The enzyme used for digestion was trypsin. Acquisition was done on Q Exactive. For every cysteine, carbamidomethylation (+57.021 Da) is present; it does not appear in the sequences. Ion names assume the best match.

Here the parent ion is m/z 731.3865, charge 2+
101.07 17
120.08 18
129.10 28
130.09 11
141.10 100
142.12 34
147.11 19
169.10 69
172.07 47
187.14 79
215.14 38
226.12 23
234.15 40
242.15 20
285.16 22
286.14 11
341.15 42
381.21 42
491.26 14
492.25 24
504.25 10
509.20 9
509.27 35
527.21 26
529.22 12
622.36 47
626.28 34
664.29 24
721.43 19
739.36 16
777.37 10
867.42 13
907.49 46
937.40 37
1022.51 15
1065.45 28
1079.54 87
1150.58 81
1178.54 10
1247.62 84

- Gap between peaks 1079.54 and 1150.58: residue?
  The distance between the peaks is 71.04, which fits the residue mass of alanine (A), 71.04.

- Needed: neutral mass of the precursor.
  1460.758 Da = 2 × (m/z − 1.00728).

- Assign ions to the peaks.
  147.11: y1; 234.15: y2; 381.21: y3; 509.27: y4; 622.36: y5; 907.49: y8; 1022.51: y9; 1079.54: y10; 1150.58: y11; 1247.62: y12; 215.14: b2; 129.10: y1-H2O; 130.09: y1-NH3; 491.26: y4-H2O; 492.25: y4-NH3; 187.14: a2; 141.10: internal PA-CO; 169.10: internal PA; 226.12: internal PAG; 242.15: internal LQ; 286.14: internal GEV; 341.15: internal PAGD; 527.21: internal PAGDGE; 101.07: Q immonium; 120.08: F immonium

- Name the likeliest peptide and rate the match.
  1. ITPAGDGEVLQFSK (confidence 0.99)

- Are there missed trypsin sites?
  Zero.